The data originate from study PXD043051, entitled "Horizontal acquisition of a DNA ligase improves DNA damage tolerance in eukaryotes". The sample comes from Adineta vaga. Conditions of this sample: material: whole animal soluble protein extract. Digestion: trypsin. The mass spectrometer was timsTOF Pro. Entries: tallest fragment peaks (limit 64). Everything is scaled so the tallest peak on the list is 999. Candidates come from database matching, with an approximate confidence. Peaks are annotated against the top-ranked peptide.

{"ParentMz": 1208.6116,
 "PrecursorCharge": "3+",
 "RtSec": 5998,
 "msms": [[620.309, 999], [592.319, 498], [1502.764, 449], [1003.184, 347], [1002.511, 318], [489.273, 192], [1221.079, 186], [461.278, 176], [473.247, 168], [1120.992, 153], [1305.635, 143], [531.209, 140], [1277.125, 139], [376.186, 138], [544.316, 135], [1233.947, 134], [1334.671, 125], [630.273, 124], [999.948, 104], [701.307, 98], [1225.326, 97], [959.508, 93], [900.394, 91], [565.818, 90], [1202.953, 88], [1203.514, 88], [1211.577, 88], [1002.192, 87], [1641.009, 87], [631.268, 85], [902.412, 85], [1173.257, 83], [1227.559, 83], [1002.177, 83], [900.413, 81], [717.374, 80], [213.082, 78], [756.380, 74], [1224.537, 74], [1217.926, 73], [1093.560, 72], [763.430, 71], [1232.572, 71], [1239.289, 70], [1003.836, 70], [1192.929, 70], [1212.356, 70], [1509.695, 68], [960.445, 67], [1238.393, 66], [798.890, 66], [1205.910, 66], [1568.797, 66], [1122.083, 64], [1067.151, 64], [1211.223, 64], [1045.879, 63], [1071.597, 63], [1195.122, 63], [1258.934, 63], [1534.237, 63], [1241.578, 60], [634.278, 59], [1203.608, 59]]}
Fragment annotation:
* 376.186 = b(3)+
* 461.278 = a(4)+
* 489.273 = b(4)+
* 592.319 = a(5)+
* 620.309 = b(5)+
* 717.374 = b(6)+
* 798.890 = y(15)++
* 1071.597 = b(10)+
* 1202.953 = prec-NH3+++
* 1211.577 = y(22)-H2O++
* 1232.572 = y(11)+
* 1277.125 = y(23)++
* 1502.764 = y(28)++
Possible peptides: {"LFDLMPIGALIDNEVLC(+57.02)IHGGLSPDIGTIDQMR": 0.60, "something else": 0.40}